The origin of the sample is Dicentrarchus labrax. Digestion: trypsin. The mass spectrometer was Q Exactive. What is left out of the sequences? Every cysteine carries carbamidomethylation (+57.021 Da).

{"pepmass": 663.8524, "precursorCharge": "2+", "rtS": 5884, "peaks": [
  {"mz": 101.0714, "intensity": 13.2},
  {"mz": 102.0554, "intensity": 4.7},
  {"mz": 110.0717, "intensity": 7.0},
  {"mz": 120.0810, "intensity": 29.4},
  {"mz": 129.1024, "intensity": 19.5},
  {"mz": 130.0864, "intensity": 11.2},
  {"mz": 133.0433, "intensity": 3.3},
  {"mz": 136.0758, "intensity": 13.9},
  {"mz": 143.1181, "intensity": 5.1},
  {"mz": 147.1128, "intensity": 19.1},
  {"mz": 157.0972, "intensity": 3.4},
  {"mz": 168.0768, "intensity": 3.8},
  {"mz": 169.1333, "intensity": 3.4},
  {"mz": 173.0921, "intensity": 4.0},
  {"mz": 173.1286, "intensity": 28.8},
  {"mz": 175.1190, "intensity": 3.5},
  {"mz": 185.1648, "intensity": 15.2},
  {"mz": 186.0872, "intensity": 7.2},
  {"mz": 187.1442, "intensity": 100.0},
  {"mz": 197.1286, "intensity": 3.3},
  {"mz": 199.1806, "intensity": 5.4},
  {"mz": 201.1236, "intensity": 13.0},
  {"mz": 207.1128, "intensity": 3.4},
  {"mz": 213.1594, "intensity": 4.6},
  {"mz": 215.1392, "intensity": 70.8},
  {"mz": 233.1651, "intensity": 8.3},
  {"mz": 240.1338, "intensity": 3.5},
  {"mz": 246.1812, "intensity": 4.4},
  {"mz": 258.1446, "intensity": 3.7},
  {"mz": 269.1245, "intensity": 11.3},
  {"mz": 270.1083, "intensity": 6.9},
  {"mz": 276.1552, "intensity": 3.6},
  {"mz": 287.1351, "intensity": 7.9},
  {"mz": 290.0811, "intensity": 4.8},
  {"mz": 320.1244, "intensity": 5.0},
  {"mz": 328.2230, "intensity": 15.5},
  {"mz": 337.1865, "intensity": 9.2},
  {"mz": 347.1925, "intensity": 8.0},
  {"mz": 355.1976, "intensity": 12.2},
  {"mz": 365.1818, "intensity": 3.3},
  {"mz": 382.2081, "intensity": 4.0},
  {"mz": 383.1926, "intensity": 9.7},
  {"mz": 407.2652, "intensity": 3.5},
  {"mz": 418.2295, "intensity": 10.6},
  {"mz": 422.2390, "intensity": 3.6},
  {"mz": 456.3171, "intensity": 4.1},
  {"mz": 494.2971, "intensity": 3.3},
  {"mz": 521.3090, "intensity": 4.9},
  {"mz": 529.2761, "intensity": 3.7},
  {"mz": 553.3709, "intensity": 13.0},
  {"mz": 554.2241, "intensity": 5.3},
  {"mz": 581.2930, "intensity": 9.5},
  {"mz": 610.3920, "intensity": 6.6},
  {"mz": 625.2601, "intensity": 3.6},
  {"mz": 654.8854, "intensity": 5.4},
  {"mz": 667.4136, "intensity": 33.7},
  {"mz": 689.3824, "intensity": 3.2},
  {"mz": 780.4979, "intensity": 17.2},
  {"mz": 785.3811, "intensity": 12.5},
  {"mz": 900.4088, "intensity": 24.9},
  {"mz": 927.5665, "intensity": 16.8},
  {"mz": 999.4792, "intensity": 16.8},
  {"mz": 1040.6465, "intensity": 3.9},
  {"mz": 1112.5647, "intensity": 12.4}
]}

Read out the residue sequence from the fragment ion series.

The precursor's neutral mass is 1325.690 Da, given m/z 663.8524 and charge 2+.

The y series goes from the C-terminus, and its starting value is water plus a proton (19.018):
y1 147.1128: +128.0950 = K
y2 276.1552: +129.0424 = E
y3 347.1925: +71.0373 = A
y4 418.2295: +71.0370 = A
y5 581.2930: +163.0635 = Y
y7 785.3811: +204.0881 = a mass that would fit F + G
y8 900.4088: +115.0277 = D
y9 999.4792: +99.0704 = V
y10 1112.5647: +113.0855 = L/I
Spacing between the final y ion and MH+: 214.13 = a mass that would fit L/I + T

b series (read from the N-terminus; start 1.007, a proton):
b2 215.1392: +214.1319 = a mass that would fit L/I + T
b3 328.2230: +113.0838 = L/I

What the steps support is (214.1319 Da)LVD(204.0881 Da)YAAEK; they leave the rest open. Mass does not tell L from I, so L stands for either.

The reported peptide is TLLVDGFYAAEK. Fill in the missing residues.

- TL: calculated 214.132, observed 214.1319
- GF: calculated 204.090, observed 204.0881
Its calculated mass is 1325.687 Da, and the precursor gives 1325.690.

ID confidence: very high
Fragment annotation: 102.0554: immonium E | 120.0810: immonium F | 129.1024: y1-H2O | 130.0864: y1-NH3 | 136.0758: immonium Y | 147.1128: y1 | 185.1648: internal-LV-CO | 187.1442: a2 | 197.1286: b2-H2O | 213.1594: internal-LV | 215.1392: b2 | 258.1446: y2-H2O | 276.1552: y2 | 320.1244: internal-DGF | 328.2230: b3 | 347.1925: y3 | 418.2295: y4 | 581.2930: y5 | 785.3811: y7 | 900.4088: y8 | 999.4792: y9 | 1112.5647: y10
Probable second peptide in the scan: QGTIFLGGPPLVK [z=2] - 186.0872: b2 | 246.1812: y2 | 287.1351: b3 | 456.3171: y4 | 553.3709: y5 | 610.3920: y6 | 667.4136: y7 | 780.4979: y8 | 927.5665: y9 | 1040.6465: y10